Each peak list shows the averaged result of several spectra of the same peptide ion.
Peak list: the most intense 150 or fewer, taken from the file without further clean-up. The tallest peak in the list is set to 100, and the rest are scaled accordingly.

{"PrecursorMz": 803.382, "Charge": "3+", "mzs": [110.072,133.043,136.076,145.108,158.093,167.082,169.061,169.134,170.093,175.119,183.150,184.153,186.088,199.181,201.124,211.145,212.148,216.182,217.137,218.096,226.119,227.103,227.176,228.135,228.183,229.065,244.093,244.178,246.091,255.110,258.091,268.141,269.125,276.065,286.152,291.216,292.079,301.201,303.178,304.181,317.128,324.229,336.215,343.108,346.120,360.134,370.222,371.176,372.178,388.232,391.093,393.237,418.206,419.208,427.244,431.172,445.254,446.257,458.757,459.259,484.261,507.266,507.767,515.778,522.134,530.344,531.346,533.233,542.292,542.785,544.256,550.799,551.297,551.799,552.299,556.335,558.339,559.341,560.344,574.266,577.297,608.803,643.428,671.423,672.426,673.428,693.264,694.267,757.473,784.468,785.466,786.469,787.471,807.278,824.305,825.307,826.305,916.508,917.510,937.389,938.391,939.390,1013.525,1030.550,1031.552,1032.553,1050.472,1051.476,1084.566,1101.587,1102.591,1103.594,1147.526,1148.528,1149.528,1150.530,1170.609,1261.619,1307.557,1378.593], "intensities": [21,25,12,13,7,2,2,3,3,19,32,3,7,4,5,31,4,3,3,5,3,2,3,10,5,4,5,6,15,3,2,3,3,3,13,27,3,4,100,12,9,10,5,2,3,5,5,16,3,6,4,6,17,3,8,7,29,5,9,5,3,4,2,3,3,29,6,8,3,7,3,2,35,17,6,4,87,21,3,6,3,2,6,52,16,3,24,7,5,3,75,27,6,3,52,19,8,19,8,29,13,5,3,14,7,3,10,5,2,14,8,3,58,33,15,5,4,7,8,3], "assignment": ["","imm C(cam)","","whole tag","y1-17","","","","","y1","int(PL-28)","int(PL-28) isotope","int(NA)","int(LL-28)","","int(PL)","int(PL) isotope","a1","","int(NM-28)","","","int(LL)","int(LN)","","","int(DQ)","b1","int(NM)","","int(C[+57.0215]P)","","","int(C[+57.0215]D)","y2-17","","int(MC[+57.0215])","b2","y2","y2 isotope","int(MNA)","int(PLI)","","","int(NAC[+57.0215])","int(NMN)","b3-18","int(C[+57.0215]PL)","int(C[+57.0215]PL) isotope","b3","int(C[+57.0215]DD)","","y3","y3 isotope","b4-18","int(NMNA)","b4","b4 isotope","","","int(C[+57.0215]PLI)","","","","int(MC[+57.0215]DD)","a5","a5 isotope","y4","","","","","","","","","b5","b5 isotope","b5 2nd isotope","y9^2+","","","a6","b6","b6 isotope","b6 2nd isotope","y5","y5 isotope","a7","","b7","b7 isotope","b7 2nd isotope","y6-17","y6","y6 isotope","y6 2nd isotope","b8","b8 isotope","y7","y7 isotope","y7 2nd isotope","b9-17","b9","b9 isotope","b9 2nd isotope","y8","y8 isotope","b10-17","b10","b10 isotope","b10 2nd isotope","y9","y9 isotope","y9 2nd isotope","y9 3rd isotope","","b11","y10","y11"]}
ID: [+144.1021]-VGSGLLNMNAC[+57.0215]PLIMC[+57.0215]DDQR
Posterior probability: 0.99
Monoisotopic mass: 2407.1238 Da | Bonds covered: 19 of 19

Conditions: Taxonomy: Plasmodium falciparum. MS/MS fragmentation: HCD.